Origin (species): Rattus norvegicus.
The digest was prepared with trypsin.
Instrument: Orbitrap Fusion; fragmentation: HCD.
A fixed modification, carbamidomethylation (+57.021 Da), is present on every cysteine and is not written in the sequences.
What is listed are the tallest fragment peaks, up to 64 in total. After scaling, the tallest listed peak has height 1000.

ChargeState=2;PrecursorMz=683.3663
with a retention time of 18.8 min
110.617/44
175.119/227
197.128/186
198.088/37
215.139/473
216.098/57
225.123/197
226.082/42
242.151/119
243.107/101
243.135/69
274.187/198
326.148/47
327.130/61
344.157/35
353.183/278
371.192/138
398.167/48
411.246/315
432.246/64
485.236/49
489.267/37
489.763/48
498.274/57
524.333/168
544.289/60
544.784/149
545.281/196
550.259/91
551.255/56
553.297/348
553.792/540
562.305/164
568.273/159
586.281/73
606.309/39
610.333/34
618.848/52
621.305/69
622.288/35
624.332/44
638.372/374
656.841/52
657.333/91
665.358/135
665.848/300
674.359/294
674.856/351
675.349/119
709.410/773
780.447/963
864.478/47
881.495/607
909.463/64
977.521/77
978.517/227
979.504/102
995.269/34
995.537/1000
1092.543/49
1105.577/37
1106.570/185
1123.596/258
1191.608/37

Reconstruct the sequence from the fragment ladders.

Given a precursor m/z of 683.3663 and a charge of 2+, the neutral mass equals 1364.718 Da.

Beginning at water plus a proton (19.018), read the y ions from the C-terminus:
y1 175.119: +156.101 = R
y2 274.187: +99.068 = V
y3 411.246: +137.059 = H
y4 524.333: +113.087 = L/I
y5 638.372: +114.039 = N
y6 709.410: +71.038 = A
y7 780.447: +71.037 = A
y8 881.495: +101.048 = T
y9 995.537: +114.042 = N
y10 1123.596: +128.059 = Q
Last y ion to MH+: 242.13 = a gap, perhaps E + L/I, or K + N

For the b series, read from the N-terminus and start from a proton (1.007):
b2 243.135: +242.128 = a gap, perhaps E + L/I, or K + N
b3 371.192: +128.057 = Q
b4 485.236: +114.044 = N
b5 586.281: +101.045 = T
b? 1092.543: +506.262 = a gap (residues unknown)
b? 1191.608: +99.065 = V
From the last b ion up to MH+ less water: 156.11 = R

Combined: <242.128>QNTAANLHVR. These steps give only the mass of each gap. Leu and Ile weigh the same, so both are written L.

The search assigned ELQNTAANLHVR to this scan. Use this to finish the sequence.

Gap 242.128 -> EL (242.127)
Total: 1364.716 Da calculated, 1364.718 Da from the precursor.

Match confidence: almost certain
Matched peaks:
  175.119 y(1)
  198.088 NT-H2O internal
  215.139 a(2)
  216.098 NT internal
  225.123 b(2)-H2O
  242.151 LQ internal
  243.107 QN internal
  243.135 b(2)
  274.187 y(2)
  326.148 QNT-H2O internal
  344.157 QNT internal
  353.183 b(3)-H2O
  371.192 b(3)
  411.246 y(3)
  432.246 y(8)-H2O²⁺
  485.236 b(4)
  489.267 y(9)-H2O²⁺
  489.763 y(9)-NH3²⁺
  498.274 y(9)²⁺
  524.333 y(4)
  553.297 y(10)-H2O²⁺
  553.792 y(10)-NH3²⁺
  562.305 y(10)²⁺
  568.273 b(5)-H2O
  586.281 b(5)
  610.333 y(11)-NH3²⁺
  618.848 y(11)²⁺
  638.372 y(5)
  674.359 precursor-H2O²⁺
  674.856 precursor-NH3²⁺
  709.410 y(6)
  780.447 y(7)
  881.495 y(8)
  977.521 y(9)-H2O
  978.517 y(9)-NH3
  995.537 y(9)
  1092.543 b(10)
  1105.577 y(10)-H2O
  1106.570 y(10)-NH3
  1123.596 y(10)
  1191.608 b(11)